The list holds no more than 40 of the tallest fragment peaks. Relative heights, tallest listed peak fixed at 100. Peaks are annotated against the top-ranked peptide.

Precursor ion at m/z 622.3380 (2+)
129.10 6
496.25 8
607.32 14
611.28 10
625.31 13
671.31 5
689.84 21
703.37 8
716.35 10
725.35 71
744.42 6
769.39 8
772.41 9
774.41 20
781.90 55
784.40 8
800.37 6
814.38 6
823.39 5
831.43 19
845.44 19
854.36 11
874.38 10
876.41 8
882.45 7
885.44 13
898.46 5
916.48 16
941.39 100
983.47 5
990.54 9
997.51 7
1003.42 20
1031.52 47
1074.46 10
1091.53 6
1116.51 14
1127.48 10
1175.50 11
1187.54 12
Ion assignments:
y6+ 703.37
y7+ 774.41
y8+ 845.44
b9+ 885.44
y9+ 916.48
y10+ 1031.52
Best match: VLDAAAQESLAR (firm, 99%)
Mods: none
Monoisotopic mass: 1242.6568 Da
Precursor error: +3.7 ppm
Share of listed intensity explained: 19%
Protein: E3 ubiquitin protein ligase (BN1205_037050, B6KSW5)
Taxon: Toxoplasma gondii
Precursor neutral mass: 1242.661 Da
Order taken from the database: V1-L2, Q7-S9, L10-R12
Looks chimeric with: LWSQDDYASR (2+, m/z 620.79): y4+ 496.25, y5+ 611.28, y7+ 854.36, y8+ 941.39, y9+ 1127.48

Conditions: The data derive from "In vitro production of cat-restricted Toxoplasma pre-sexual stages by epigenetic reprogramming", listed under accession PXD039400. Species listed for the study: Homo sapiens and Toxoplasma gondii RH. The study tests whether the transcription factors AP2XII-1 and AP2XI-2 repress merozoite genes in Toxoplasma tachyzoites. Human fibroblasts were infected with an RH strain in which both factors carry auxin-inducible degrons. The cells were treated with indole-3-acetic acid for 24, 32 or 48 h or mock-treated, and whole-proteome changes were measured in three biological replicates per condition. Sample conditions: strain: RH AP2XII-1 mAID / AP2XI-2 mAID; material: infected human foreskin fibroblast cells; genotype: AP2XII-1 and AP2XI-2 conditional double knockdown (auxin-inducible degron); treatment: indole-3-acetic acid (AP2 depletion); time: 48 h; medium: DMEM with 10% fetal bovine serum. The proteins underwent trypsin digestion. Instrument: Q Exactive HF.